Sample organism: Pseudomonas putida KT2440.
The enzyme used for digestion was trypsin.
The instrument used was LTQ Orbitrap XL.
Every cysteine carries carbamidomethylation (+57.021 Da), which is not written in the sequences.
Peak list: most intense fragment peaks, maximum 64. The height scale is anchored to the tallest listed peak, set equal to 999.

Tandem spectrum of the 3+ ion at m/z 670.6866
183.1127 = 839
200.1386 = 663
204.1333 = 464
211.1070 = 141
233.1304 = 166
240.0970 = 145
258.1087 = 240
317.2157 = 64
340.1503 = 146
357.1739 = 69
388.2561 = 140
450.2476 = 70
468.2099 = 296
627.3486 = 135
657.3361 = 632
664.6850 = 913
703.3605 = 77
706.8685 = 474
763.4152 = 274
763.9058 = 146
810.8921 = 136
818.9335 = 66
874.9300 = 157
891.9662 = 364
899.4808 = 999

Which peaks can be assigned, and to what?
200.1386,a2+
204.1333,y2+
211.1070,b2-NH3+
240.0970,internal-EQ-H2O
258.1087,internal-EQ
317.2157,y3+
340.1503,b3-NH3+
357.1739,b3+
388.2561,y4+
450.2476,y9++
468.2099,b4-NH3+
657.3361,y13++
664.6850,precursor-H2O+++
703.3605,y7+
706.8685,y14++
763.4152,y15++
818.9335,y16-NH3++
891.9662,y17++
899.4808,y9+

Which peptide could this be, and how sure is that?
QVEQLVNGDKPVDAEALGK 99%

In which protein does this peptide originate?
Imelysin-like domain-containing protein (PP_0909, Q88PE1), residues 112 to 130.